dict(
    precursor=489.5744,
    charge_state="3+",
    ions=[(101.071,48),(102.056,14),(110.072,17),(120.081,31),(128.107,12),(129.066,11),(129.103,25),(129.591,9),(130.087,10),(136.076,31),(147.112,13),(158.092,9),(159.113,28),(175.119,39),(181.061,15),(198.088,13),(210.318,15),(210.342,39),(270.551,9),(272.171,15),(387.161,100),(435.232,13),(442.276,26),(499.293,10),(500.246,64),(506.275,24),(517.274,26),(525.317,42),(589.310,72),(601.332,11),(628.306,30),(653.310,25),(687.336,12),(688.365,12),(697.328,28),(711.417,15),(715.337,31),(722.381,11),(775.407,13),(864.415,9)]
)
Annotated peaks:
ion	m/z
y1 +R	175.119
y4 +AM[+15.9949]L	506.275
y5 +M[+15.9949]	653.310
b3 +RDD	387.161
b4 +L	500.246
b5 +Q	628.306
b6 +S	715.337
y1-NH3	158.092
y4-CH4SO	442.276
y5-CH4SO	589.310
y7-CH4SO	775.407
b6-H2O	697.328
a6	687.336
imm(Q)	101.071
Call: RDDLQSVM[+15.9949]AM[+15.9949]LR
How sure: 99%
Modified residues: oxidation on M8 and oxidation on M10
Mass error: -0.2 ppm
Bonds covered: 7 of 11
Source protein: Nucleotide-binding protein H16_A3060 (H16_A3060, Q0K786)
Protein positions: 135-146
Neutral mass: 1465.701 Da

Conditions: organism=Cupriavidus necator H16. The sample: strain: Re2058/pCB113 (derived from H16); material: promoter pull-down eluate from crude protein extract; medium: mineral salts medium with canola oil and urea; treatment: promoter DNA pull-down. Protein digestion was performed with trypsin. MS/MS acquired on Q Exactive HF. The peak lists were processed by MaxQuant, which moves fragments of known charge to their 1+ m/z.